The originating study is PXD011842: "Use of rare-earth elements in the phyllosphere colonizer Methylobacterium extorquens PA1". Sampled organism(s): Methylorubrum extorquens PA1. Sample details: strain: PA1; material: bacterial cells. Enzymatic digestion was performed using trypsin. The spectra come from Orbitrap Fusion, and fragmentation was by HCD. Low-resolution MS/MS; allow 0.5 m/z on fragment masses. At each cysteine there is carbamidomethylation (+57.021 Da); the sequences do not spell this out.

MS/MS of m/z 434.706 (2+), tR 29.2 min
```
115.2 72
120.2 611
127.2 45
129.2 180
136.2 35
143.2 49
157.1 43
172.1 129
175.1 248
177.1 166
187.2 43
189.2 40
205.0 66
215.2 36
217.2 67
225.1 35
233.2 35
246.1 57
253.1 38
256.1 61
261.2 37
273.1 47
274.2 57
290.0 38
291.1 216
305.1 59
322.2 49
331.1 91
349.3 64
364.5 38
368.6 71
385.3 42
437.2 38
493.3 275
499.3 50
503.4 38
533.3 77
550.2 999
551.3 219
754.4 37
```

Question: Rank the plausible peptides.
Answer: GGGFGGGGFR
Posterior probability: 0.99

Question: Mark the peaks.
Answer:
m/z 115.2: b2
m/z 120.2: imm. F
m/z 157.1: y1-18
m/z 172.1: b3
m/z 175.1: y1
m/z 291.1: a4
m/z 305.1: y2-17
m/z 322.2: y2
m/z 349.3: y7(2+)
m/z 493.3: y5
m/z 533.3: y6-17
m/z 550.2: y6
m/z 551.3: y6 iso1
m/z 754.4: y8

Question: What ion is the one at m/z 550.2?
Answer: Assignment for m/z 550.2: y6, i.e. the last 6 residues (GGGGFR), charge 1+.

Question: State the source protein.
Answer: Sulfur globule protein (TK0001_3629, A0A2N9ASA0), residues 35 to 44 (shared; other genes: 1).